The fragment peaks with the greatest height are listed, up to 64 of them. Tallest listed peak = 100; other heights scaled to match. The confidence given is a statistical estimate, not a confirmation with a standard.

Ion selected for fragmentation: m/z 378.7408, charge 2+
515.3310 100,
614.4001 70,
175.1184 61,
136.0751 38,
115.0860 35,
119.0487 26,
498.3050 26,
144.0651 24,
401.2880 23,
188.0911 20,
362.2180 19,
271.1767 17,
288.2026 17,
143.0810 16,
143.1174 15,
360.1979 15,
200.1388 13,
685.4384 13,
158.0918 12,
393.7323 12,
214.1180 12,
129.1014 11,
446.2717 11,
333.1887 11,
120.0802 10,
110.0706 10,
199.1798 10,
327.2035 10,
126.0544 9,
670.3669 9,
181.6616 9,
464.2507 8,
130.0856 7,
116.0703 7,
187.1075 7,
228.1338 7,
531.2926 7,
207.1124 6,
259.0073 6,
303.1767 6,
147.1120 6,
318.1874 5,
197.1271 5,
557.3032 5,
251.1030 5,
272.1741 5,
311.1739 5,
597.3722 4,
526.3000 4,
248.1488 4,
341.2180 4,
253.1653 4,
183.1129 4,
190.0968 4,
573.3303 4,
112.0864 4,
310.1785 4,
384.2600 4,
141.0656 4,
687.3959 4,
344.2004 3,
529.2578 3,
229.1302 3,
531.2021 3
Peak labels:
m/z 175.1184: y1 +R
m/z 288.2026: y2 +L
m/z 401.2880: y3 +L
m/z 515.3310: y4 +N
m/z 614.4001: y5 +V
m/z 685.4384: y6 +A
m/z 143.0810: b2 +AA
m/z 158.0918: y1-NH3
m/z 271.1767: y2-NH3
m/z 384.2600: y3-NH3
m/z 498.3050: y4-NH3
m/z 597.3722: y5-NH3
m/z 115.0860: a2
m/z 200.1388: int NL-CO
m/z 214.1180: int VN
m/z 228.1338: int NL
m/z 327.2035: int VNL
m/z 341.2180: int NLL
m/z 112.0864: immonium R-NH3
Suggested sequence: AAVNLLR
Assignment confidence: almost certain
Competing matches: none
Modified residues: none
Theoretical neutral mass: 755.4654 Da
Precursor error: +2.2 ppm
Bonds covered: 6 of 6
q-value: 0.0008
Protein: Beta-hexosaminidase LpqI (lpqI, L7N6B0)
Residues: 288-294
Observed mass: 755.467 Da
Order taken from the database: none

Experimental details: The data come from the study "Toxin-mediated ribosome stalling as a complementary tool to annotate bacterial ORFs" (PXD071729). Sample: Mycobacterium tuberculosis H37Rv. The protease here was trypsin. Spectra from Orbitrap Eclipse.